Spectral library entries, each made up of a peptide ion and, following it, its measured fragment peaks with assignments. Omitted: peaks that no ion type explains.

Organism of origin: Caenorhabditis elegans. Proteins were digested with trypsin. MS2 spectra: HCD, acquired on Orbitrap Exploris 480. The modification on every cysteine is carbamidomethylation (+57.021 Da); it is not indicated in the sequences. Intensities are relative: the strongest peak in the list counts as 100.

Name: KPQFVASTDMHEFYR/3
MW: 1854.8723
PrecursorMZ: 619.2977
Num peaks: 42
120.080 15 imm. F
136.075 13 imm. Y
175.119 20 y1
198.123 13 PQ-CO internal
209.127 9 b2-NH3
219.148 12 FV-CO internal
226.118 55 PQ internal
226.154 17 b2
247.144 8 FV internal
248.140 10 QF-CO internal
276.134 13 QF internal
336.201 16 b6²⁺
338.182 9 y2
373.186 32 PQF internal
376.177 63 y5²⁺
441.698 45 y6²⁺
472.253 9 PQFV internal
485.248 35 y3
576.597 27 y14³⁺
576.931 33 y14³⁺+i
593.252 13 y9²⁺
613.296 28 precursor-H2O³⁺
613.622 37 precursor-NH3³⁺
614.288 100 y4
628.772 28 y10²⁺
671.384 13 b6
678.304 17 y11²⁺
751.349 61 y5
751.839 16 y12²⁺
758.419 9 b7
806.861 7 y13-H2O²⁺
815.874 11 y13²⁺
864.388 17 y14²⁺
882.389 22 y6
974.488 40 b9
997.415 15 y7
1098.453 11 y8
1105.538 14 b10
1185.481 20 y9
1256.531 34 y10
1355.589 16 y11
1502.671 14 y12
Posterior probability: 0.99